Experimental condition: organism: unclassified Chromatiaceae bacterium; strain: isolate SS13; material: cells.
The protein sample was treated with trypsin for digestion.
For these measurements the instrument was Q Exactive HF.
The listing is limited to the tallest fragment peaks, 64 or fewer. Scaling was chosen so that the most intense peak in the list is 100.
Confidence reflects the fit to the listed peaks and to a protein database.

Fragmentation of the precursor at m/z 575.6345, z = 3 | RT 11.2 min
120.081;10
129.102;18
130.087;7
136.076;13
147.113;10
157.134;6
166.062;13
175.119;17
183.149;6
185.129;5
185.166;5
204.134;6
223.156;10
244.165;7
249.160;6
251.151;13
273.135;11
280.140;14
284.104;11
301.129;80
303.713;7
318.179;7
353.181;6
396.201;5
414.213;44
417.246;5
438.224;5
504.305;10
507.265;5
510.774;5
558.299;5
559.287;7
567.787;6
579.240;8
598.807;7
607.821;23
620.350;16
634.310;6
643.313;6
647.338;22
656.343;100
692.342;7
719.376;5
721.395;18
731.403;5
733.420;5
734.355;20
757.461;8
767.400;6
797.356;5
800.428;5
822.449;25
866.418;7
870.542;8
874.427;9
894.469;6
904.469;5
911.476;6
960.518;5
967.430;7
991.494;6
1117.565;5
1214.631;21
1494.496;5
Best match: YHLPPSAHTTFVAQR
Certainty: confident
Close rivals: none close
Mods: none | Chemical formula: C79H117N23O21 | Precursor error: +1.3 ppm | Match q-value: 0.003 | Precursor neutral mass: 1723.882 Da | Residues the ladder does not order: Y1-H2, S6-H8, F11-Q14
Peak labels:
Imm-F: 120.081
Imm-Y: 136.076
y1: 175.119
int. HL-CO: 223.156
int. HL: 251.151
a2: 273.135
b2: 301.129
int. FVA: 318.179
int. PPSA: 353.181
b3-H2O: 396.201
b3: 414.213
y9-NH3 2+: 507.265
y10 2+: 559.287
y11-H2O 2+: 598.807
y11 2+: 607.821
y5: 620.350
y12-H2O 2+: 647.338
y12 2+: 656.343
y6: 721.395
y7: 822.449
y10: 1117.565
y11: 1214.631